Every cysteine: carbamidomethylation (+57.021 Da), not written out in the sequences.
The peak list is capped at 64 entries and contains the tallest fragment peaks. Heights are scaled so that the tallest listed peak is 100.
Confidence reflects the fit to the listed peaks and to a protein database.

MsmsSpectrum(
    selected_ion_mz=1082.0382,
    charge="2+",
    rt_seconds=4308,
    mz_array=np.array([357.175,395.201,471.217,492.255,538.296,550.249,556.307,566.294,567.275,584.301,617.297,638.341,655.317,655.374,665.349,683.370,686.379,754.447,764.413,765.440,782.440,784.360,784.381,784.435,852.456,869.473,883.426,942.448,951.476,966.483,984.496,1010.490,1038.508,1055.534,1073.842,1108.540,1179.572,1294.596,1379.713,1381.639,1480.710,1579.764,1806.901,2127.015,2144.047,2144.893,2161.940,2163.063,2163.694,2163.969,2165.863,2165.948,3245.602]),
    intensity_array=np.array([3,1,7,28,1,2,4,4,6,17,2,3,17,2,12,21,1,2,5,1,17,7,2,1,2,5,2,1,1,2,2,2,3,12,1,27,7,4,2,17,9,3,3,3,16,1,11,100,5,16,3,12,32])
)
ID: ENINLVVSDAPQVEYPGYR - 99%
Modified residues: none
Chemical formula: C96H147N25O32
Calculated mass: 2162.0644 Da
Precursor mass error: -1.2 ppm
Bond coverage: 13 of 18
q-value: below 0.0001
Residues the ladder does not order: E1-I3, P11-Q12, G17-R19
Identified fragments:
| m/z | ion |
|---|---|
| 2163.063 | p |
| 492.255 | y4 |
| 1108.540 | y9 |
| 683.370 | b6 |
| 1381.639 | y12 |
| 655.317 | y5 |
| 782.440 | b7 |
| 584.301 | b5 |
| 665.349 | b6-H2O |
| 1055.534 | b10 |
| 1480.710 | y13 |
| 471.217 | b4 |
| 1179.572 | y10 |
| 784.360 | y6 |
| 567.275 | b5-NH3 |
| 869.473 | b8 |
| 566.294 | b5-H2O |
| 556.307 | a5 |
| 1294.596 | y11 |
| 1579.764 | y14 |
| 1806.901 | y16 |
| 357.175 | b3 |
| 1038.508 | b10-NH3 |
| 1379.713 | b13 |
| 883.426 | y7 |
| 966.483 | b9-H2O |
| 984.496 | b9 |
| 754.447 | a7 |
| 655.374 | a6 |
| 852.456 | b8-NH3 |
| 951.476 | y17-H2O²⁺ |
| 395.201 | y3 |

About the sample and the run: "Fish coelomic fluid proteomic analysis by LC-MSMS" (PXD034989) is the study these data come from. Enzymatic digestion was performed using trypsin. For these measurements the instrument was timsTOF Pro.